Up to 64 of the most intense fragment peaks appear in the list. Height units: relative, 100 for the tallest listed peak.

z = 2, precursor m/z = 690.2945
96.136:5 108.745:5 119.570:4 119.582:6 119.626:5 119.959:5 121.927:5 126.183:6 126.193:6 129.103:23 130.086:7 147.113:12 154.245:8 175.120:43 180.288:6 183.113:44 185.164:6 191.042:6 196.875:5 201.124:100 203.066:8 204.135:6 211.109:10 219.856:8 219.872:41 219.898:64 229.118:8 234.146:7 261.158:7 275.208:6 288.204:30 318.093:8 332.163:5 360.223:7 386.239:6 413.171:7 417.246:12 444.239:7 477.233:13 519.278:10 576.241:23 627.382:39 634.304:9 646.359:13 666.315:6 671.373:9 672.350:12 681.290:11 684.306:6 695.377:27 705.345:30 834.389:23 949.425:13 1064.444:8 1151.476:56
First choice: EVSDDEADDEKK
Confidence: 99%
Close rivals: -
Mass error: +0.6 ppm; Explained intensity: 43%; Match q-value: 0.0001; Species: Drosophila melanogaster; Neutral mass: 1378.574 Da; Order taken from the database: E1-V2, D9-E10
Peaks accounted for:
y1-H2O: 129.103
y1-NH3: 130.086
y1: 147.113
a2: 201.124
b2-H2O: 211.109
b2: 229.118
y2: 275.208
internal SDD: 318.093
y3-H2O: 386.239
b4-H2O: 413.171
y4: 519.278
y10^2+: 576.241
y5: 634.304
precursor-H2O^2+: 681.290
y6: 705.345
y7: 834.389
y8: 949.425
y9: 1064.444
y10: 1151.476

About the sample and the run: Sample origin: Drosophila melanogaster. Recorded for this sample: material: flight muscle. Digestion of the proteins employed trypsin. Data were collected with HCD fragmentation on Q Exactive HF.